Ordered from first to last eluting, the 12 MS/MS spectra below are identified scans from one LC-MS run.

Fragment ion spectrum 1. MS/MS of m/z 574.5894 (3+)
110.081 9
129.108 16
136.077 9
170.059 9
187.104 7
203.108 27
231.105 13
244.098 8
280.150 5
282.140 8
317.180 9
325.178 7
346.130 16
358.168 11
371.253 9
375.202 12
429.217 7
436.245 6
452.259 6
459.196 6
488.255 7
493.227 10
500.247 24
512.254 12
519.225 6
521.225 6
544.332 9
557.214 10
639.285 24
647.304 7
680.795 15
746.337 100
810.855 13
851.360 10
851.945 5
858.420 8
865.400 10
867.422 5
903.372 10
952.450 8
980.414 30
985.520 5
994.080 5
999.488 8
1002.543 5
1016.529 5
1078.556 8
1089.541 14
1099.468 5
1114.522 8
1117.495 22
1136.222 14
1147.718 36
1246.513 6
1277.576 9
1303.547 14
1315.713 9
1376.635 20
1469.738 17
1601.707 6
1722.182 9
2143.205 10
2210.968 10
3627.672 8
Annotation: 746.337 is y12^2+ | 639.285 is y10^2+ | 500.247 is y8^2+ | 1376.635 is y11 | 346.130 is b3 | 810.855 is y13^2+ | 512.254 is y4 | 375.202 is y3 | 136.077 is immonium Y | 1277.576 is y10 | 1114.522 is y9 | 999.488 is y8
Likeliest peptide: TEDVYDCRVEHWGL
Confidence in the match: high, 99%
Matched intensity: 32%
Protein match: HLA class II histocompatibility antigen, DR alpha chain (HLA-DRA, P01903)
Protein's organism: Homo sapiens

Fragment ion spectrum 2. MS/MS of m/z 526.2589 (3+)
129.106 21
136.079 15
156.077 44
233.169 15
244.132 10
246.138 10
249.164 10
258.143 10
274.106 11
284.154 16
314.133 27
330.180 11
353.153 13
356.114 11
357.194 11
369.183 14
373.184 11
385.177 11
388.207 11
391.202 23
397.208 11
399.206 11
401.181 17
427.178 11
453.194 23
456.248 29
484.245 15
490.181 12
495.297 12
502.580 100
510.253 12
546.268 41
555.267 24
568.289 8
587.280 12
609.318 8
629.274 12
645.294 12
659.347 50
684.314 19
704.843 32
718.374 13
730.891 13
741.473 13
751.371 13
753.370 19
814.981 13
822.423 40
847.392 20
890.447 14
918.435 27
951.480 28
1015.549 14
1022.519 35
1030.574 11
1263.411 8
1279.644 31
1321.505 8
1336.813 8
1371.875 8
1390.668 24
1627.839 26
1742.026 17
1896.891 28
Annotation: 502.580 is y13^3+ | 659.347 is y5 | 156.077 is y1 | 546.268 is y4 | 822.423 is y6 | 704.843 is y12^2+ | 1279.644 is y11 | 918.435 is b9 | 314.133 is internal PES | 1390.668 is y12-18 | 555.267 is b6 | 391.202 is internal FDK | 753.370 is y13^2+ | 484.245 is internal PESGL | 399.206 is y3 | 385.177 is b4 | 330.180 is y5^2+ | 274.106 is internal ESG | 568.289 is y9^2+
Likeliest peptide: APESGLAEYLFDKH
Confidence in the match: high, 99%
Matched intensity: 45%
Protein match: Ferritin heavy chain (FTH1, P02794)
Protein's organism: Homo sapiens

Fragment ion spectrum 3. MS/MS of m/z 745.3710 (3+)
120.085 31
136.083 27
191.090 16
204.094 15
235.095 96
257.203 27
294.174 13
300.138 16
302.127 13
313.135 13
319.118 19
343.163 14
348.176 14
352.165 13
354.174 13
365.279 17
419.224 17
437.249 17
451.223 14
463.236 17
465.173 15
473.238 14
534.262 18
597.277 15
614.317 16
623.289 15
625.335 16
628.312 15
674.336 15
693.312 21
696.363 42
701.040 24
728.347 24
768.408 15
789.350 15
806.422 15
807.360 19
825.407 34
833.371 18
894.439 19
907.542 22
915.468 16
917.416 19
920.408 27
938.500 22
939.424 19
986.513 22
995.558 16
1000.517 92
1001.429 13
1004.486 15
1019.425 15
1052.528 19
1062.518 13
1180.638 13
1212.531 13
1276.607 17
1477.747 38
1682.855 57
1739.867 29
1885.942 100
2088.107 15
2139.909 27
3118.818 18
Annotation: 235.095 is y2 | 1000.517 is b18^2+ | 1682.855 is b15 | 696.363 is b6 | 825.407 is b7 | 938.500 is b8 | 1052.528 is b9 | 939.424 is y17-18^2+ | 534.262 is y5-18 | 915.468 is b16^2+ | 806.422 is b14^2+ | 348.176 is y3 | 1180.638 is b10
Likeliest peptide: PLKNQDEINKNVMSAFGLTD
Confidence in the match: high, 99%
Matched intensity: 31%
Protein match: Protein TFG (TFG, Q92734)
Protein's organism: Homo sapiens

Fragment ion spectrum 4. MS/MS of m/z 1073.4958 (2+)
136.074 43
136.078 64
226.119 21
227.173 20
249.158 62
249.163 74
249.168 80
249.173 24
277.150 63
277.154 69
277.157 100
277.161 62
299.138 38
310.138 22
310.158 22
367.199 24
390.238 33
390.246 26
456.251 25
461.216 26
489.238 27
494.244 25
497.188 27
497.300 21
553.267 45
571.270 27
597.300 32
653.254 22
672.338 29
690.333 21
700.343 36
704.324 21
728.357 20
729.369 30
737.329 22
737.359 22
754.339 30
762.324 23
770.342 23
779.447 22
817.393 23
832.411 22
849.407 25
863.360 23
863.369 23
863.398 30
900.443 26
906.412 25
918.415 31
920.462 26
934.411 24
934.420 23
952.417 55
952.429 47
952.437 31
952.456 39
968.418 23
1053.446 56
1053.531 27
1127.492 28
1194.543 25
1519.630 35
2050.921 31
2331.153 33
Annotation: 277.154 is b2 | 249.158 is a2 | 952.429 is y8 | 136.074 is immonium Y | 390.238 is b3 | 754.339 is y6 | 497.188 is y4 | 934.411 is y8-18
Likeliest peptide: YLLYYTEFTPTEKDEYA
Confidence in the match: fairly high, 90%
Matched intensity: 16%
Protein match: Beta-2-microglobulin (B2M, P61769)
Protein's organism: Homo sapiens

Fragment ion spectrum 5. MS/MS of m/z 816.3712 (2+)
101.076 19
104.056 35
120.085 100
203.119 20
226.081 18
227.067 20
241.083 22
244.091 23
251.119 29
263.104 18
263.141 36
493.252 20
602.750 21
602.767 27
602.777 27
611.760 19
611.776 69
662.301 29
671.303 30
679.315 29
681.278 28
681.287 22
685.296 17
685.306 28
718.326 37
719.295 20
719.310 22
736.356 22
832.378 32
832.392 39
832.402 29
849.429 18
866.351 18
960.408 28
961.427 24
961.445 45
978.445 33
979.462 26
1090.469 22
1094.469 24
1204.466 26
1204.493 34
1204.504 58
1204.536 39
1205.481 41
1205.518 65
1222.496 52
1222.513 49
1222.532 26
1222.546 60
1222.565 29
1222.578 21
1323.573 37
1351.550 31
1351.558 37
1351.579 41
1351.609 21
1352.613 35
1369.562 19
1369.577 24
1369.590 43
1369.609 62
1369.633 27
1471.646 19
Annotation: 611.776 is b11^2+ | 1205.518 is b11-17 | 1369.609 is b12 | 961.445 is b9-17 | 1351.579 is b12-18 | 832.392 is b8-17 | 1204.536 is b11-18 | 718.326 is b7-18 | 263.141 is y2 | 978.445 is b9 | 662.301 is b6-17 | 679.315 is b6 | 685.306 is b12^2+ | 602.767 is b11-18^2+ | 1222.532 is b11 | 244.091 is b2 | 1090.469 is y9 | 719.310 is b7-17 | 227.067 is b2-17 | 226.081 is b2-18 | 849.429 is b8
Likeliest peptide: QDLGQHGLEEDFML
Confidence in the match: high, 99%
Matched intensity: 36%
Protein match: Serglycin (SRGN, P10124)
Protein's organism: Homo sapiens

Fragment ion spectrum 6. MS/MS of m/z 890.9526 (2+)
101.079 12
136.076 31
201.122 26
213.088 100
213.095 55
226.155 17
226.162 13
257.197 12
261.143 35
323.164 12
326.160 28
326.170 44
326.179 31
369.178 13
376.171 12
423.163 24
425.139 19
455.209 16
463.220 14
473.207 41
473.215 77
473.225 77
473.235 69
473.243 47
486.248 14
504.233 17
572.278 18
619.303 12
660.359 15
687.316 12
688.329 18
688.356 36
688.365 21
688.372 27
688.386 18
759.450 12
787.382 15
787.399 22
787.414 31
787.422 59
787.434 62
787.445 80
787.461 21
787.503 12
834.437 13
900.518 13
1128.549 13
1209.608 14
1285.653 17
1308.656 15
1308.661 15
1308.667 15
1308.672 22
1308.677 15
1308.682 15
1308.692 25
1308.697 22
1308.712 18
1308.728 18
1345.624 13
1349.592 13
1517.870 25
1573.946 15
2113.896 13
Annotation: 473.225 is y4 | 473.235 is b9-18^2+ | 261.143 is y2 | 136.076 is immonium Y | 455.209 is y4-18 | 1308.682 is b12 | 1209.608 is b11 | 834.437 is b8 | 376.171 is y3 | 619.303 is b6
Likeliest peptide: GTYSLPKSEFVVPDLE
Confidence in the match: fairly high, 90%
Matched intensity: 18%
Protein match: Ganglioside GM2 activator (GM2A, P17900)
Protein's organism: Homo sapiens

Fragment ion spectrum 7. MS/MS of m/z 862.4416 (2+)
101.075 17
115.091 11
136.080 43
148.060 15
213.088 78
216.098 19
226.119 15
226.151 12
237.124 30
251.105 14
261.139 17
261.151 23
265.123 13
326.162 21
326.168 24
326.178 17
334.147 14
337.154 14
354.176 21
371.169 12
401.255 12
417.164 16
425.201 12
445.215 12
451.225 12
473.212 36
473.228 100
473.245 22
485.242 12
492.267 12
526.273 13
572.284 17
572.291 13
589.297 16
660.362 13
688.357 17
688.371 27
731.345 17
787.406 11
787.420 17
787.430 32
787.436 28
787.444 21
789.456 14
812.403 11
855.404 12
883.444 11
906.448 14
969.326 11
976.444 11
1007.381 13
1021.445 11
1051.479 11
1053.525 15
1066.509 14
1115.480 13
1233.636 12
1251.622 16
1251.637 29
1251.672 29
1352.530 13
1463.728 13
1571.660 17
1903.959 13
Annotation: 473.228 is y4 | 237.124 is a2 | 1251.672 is b11 | 326.168 is internal PDL | 589.297 is internal PKSEF | 1053.525 is b9 | 148.060 is y1 | 906.448 is b8 | 572.291 is y5 | 1463.728 is b13 | 265.123 is b2 | 1233.636 is b11-18 | 445.215 is b8-17^2+
Likeliest peptide: TYSLPKSEFVVPDLE
Confidence in the match: high, 98%
Matched intensity: 25%
Protein match: Ganglioside GM2 activator (GM2A, P17900)
Protein's organism: Homo sapiens

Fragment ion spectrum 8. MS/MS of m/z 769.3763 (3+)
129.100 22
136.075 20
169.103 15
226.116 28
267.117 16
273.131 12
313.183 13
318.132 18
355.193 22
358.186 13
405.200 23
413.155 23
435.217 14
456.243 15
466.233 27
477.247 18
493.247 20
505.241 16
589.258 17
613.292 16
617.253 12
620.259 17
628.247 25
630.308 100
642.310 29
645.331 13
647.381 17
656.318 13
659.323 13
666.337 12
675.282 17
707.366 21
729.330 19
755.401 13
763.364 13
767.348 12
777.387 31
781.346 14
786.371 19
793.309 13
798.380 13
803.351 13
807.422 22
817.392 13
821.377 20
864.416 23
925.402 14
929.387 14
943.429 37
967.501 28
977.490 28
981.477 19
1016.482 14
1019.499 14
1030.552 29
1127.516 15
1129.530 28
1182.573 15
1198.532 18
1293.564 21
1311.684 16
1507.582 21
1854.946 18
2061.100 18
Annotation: 630.308 is y5 | 943.429 is b8 | 777.387 is y6 | 642.310 is b6 | 1129.530 is b10 | 977.490 is y8 | 864.416 is y7 | 1198.532 is b11-18 | 613.292 is y5-17 | 925.402 is b8-18 | 763.364 is parent-18^3+ | 313.183 is b3 | 656.318 is b12-18^2+
Likeliest peptide: SPKDDVWDSVSIISFPEKEQ
Confidence in the match: fairly high, 90%
Matched intensity: 29%
Protein match: Interferon gamma receptor 2 (IFNGR2, P38484)
Protein's organism: Homo sapiens

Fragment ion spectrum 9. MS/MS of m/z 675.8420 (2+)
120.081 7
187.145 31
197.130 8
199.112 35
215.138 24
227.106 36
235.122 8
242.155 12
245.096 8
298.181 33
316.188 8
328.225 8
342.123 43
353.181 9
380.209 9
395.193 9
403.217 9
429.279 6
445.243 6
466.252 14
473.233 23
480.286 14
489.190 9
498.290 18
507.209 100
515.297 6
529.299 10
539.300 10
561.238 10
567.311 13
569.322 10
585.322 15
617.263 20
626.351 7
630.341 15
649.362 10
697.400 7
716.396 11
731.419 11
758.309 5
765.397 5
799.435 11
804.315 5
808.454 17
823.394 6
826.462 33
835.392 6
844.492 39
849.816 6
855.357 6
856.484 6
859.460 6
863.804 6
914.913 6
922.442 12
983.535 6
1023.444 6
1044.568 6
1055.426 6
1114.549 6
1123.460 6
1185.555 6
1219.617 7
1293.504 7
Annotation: 507.209 is y4 | 844.492 is b8 | 227.106 is internal PE | 298.181 is b3-18 | 826.462 is b8-18 | 187.145 is a2 | 215.138 is b2 | 617.263 is y5-18 | 498.290 is b5-18 | 585.322 is b6-18 | 489.190 is y4-18 | 328.225 is internal LTI | 316.188 is b3 | 197.130 is b2-18 | 120.081 is immonium F | 835.392 is y7 | 429.279 is b4
Likeliest peptide: TLTISSLQPEDF
Confidence in the match: fairly high, 90%
Matched intensity: 46%

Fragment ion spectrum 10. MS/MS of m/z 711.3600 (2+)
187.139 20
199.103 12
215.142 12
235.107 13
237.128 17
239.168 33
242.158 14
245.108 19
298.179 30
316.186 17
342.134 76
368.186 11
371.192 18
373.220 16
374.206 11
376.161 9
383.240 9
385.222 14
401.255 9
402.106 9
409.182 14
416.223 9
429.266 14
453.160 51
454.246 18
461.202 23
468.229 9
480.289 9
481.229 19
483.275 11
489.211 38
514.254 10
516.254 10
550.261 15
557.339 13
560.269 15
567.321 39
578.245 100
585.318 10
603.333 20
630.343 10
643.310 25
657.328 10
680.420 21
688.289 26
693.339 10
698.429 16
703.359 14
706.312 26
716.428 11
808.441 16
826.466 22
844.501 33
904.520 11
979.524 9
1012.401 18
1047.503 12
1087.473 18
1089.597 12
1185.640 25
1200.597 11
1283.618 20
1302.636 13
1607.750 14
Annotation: 578.245 is y5 | 342.134 is internal PED | 298.179 is b3-18 | 706.312 is y6 | 688.289 is y6-18 | 826.466 is b8-18 | 603.333 is b6 | 316.186 is b3 | 237.128 is y2 | 429.266 is b4 | 1302.636 is y12-18 | 215.142 is b2 | 716.428 is b7 | 585.318 is b6-18
Likeliest peptide: TLTISSLQPEDFA
Confidence in the match: high, 99%
Matched intensity: 32%

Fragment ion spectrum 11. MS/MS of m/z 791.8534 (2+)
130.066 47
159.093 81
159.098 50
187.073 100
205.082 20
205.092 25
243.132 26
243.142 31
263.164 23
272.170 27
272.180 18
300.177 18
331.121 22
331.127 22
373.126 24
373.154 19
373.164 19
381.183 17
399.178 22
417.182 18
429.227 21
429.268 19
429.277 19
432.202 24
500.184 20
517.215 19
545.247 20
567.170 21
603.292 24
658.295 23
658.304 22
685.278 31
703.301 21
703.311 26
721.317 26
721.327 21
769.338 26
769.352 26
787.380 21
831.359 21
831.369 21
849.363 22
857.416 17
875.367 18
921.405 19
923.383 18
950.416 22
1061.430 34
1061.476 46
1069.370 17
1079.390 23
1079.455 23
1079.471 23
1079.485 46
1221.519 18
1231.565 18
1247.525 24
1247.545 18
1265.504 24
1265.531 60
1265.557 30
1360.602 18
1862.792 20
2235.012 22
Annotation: 187.073 is y2-18 | 159.093 is immonium W | 1265.531 is b13 | 721.317 is b8 | 1247.525 is b13-18 | 1079.471 is b12 | 950.416 is b11 | 331.127 is b4 | 849.363 is b10 | 831.359 is b10-18 | 703.301 is b8-18 | 205.082 is y2 | 1360.602 is b14-18
Likeliest peptide: SAGDFGSVGATEWLEG
Confidence in the match: fairly high, 90%
Matched intensity: 27%
Protein match: Transferrin receptor protein 1 (TFRC, P02786)
Protein's organism: Homo sapiens

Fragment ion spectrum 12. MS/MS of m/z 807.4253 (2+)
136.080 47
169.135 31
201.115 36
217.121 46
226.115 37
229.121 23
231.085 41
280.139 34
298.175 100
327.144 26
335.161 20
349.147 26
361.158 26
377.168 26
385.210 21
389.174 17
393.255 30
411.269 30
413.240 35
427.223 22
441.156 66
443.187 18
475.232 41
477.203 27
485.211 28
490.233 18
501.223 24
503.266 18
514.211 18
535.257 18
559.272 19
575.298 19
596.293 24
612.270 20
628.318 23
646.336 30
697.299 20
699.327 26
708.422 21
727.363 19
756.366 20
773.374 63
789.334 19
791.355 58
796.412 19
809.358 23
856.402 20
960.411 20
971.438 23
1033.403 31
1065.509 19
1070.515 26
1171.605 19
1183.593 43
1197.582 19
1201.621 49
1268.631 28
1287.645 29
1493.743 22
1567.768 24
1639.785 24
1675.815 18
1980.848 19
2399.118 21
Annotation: 298.175 is y3-18 | 791.355 is b7 | 1201.621 is b11 | 217.121 is y2 | 1183.593 is b11-18 | 475.232 is b4 | 413.240 is y4 | 1268.631 is y12-18 | 1070.515 is b10-18 | 229.121 is b2 | 708.422 is y7-18 | 385.210 is internal SPLS | 727.363 is b7-64
Likeliest peptide: DIVM[Oxidation]TQSPLSLPVTP
Confidence in the match: fairly high, 90%
Matched intensity: 28%
Protein match: Immunoglobulin kappa variable 2D-28 (IGKV2D-28, P01615)
Protein's organism: Homo sapiens

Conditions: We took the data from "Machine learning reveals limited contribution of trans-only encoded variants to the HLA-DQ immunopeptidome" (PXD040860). The sample was obtained from Homo sapiens. Sample conditions: run type: fraction series; strain: IHW09093; material: HLA-homozygous B lymphoblastoid cells; medium: RPMI with 15% fetal bovine serum and sodium pyruvate; extract: HLA-DQ-bound peptides (SPVL3 antibody affinity eluate); fraction: RP-HPLC fraction 24. Digestion enzyme: none used. Spectra were acquired on TripleTOF 5600.